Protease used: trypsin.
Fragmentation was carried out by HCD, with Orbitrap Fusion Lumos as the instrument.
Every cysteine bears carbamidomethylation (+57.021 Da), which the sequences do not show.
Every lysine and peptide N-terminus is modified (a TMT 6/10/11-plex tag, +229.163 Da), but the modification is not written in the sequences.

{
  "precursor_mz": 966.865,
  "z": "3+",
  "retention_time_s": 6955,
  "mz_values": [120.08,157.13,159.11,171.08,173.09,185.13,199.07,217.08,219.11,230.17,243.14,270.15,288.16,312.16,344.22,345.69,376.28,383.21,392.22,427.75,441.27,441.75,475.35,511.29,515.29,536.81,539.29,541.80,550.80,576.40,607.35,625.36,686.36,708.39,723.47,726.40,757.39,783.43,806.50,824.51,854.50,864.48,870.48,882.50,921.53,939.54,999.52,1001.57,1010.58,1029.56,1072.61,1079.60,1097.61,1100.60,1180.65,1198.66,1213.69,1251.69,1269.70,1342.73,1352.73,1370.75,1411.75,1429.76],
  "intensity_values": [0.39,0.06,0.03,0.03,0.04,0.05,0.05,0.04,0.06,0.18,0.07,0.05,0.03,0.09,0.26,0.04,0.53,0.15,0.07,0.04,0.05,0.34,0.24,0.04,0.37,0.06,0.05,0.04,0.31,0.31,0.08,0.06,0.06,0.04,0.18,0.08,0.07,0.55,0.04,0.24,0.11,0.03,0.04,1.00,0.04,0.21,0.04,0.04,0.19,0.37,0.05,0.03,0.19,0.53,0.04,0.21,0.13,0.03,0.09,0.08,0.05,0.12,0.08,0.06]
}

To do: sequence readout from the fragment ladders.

Given a precursor m/z of 966.865 and a charge of 3+, the neutral mass equals 2897.573 Da.

The y series goes from the C-terminus, and its starting value is water plus a proton (19.018):
y1 376.28: +357.26 = K(+229.16)
y2 475.35: +99.07 = V
y3 576.40: +101.05 = T
y4 723.47: +147.07 = F
y5 824.51: +101.04 = T
y6 939.54: +115.03 = D
y7 1010.58: +71.04 = A
y8 1097.61: +87.03 = S
y9 1198.66: +101.05 = T
y10 1269.70: +71.04 = A
y11 1370.75: +101.05 = T
Gap between the last y ion and the whole peptide (MH+): 1527.83 = a gap of unknown composition

In the b series, reading runs from the N-terminus and begins at a proton (1.007):
b1 344.22: +343.21 = N with the terminal +229.16
b2 441.27: +97.05 = P
b4 625.36: +184.09 = possibly P + S (order not shown)
b5 726.40: +101.04 = T
b6 783.43: +57.03 = G
b7 882.50: +99.07 = V
b8 1029.56: +147.06 = F
b9 1100.60: +71.04 = A
b10 1213.69: +113.09 = L/I
b11 1342.73: +129.04 = E
b12 1429.76: +87.03 = S

Joining the ladders at b 1429.76 and y 1370.75: 99.08 = V

The steps fix NP[gap 184.09]TGVFALESVTATSADTFTVK, where a mass stands for residues that they leave open. Read L as L or I.

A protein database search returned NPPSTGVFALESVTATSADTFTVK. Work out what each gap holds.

The gap of 184.09 is PS, calculated 184.085.
Peptide mass: 2897.543 Da (calculated).

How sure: confident, 99%
Fragment matches:
- b7, 882.50
- b6, 783.43
- y1, 376.28
- b9, 1100.60
- imm. F, 120.08
- b8, 1029.56
- y3, 576.40
- b1, 344.22
- y5, 824.51
- y2, 475.35
- y9, 1198.66
- y6, 939.54
- y7, 1010.58
- y8, 1097.61
- y4, 723.47
- intact tag, 230.17
- b10, 1213.69
- y11, 1370.75
- a7, 854.50
- y10, 1269.70
- b4-H2O, 607.35
- b11, 1342.73
- b5, 726.40
- b12-H2O, 1411.75
- int. LE, 243.14
- b4, 625.36
- int. FA, 219.11
- b12, 1429.76
- int. AL-CO, 157.13
- b2, 441.27
- y11-H2O, 1352.73
- int. AL, 185.13
- int. SVT-H2O, 270.15
- int. ES-H2O, 199.07
- int. PPSTGV, 539.29
- a9, 1072.61
- a8, 1001.57
- int. TA, 173.09
- y9-H2O, 1180.65
- int. ES, 217.08
- y6-H2O, 921.53
- b5-H2O, 708.39
- y5-H2O, 806.50
- int. SVT, 288.16
- y10-H2O, 1251.69
- y8-H2O, 1079.60
- b7-H2O, 864.48